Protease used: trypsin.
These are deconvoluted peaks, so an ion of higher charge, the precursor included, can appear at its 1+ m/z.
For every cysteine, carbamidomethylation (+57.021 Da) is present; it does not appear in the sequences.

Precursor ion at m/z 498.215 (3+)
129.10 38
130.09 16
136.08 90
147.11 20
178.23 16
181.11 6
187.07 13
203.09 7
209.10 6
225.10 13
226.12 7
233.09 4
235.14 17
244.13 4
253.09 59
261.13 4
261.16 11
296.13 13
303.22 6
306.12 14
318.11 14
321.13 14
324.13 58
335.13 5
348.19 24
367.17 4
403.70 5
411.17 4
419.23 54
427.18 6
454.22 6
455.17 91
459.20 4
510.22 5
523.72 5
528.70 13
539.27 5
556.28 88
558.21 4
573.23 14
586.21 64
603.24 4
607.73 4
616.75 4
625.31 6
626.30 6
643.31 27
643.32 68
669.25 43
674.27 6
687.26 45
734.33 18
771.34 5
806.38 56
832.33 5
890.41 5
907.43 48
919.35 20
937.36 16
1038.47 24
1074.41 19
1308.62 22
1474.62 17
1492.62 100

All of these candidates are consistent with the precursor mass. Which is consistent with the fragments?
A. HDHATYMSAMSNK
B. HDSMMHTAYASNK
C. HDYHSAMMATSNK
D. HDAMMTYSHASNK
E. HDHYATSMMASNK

HDAMMTYSHASNK, labeled D. Counting the matched b and y ions gives 6 for A, 8 for B, 6 for C, 20 for D and 8 for E.

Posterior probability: 99%
Fragment annotation:
ion	m/z
y1-H2O	129.10
y1-NH3	130.09
Imm-Y	136.08
y1	147.11
int. HA-CO	181.11
int. DA	187.07
int. AM	203.09
int. HA	209.10
a2	225.10
int. MT	233.09
y2-NH3	244.13
b2	253.09
y2	261.16
a3	296.13
b3-H2O	306.12
int. DAM	318.11
b3	324.13
b6-H2O^2	335.13
y3	348.19
y7^2	403.70
y4	419.23
a4	427.18
y8^2	454.22
b4	455.17
int. YSHA	459.20
b9-H2O^2	528.70
y5	556.28
a5	558.21
b10^2	573.23
b5	586.21
b11-H2O^2	607.73
b11^2	616.75
y6-H2O	625.31
y6-NH3	626.30
y6	643.31
b6-H2O	669.25
b6	687.26
y7	806.38
y8-NH3	890.41
y8	907.43
b8-H2O	919.35
b8	937.36
y9	1038.47
b9	1074.41
prec	1492.62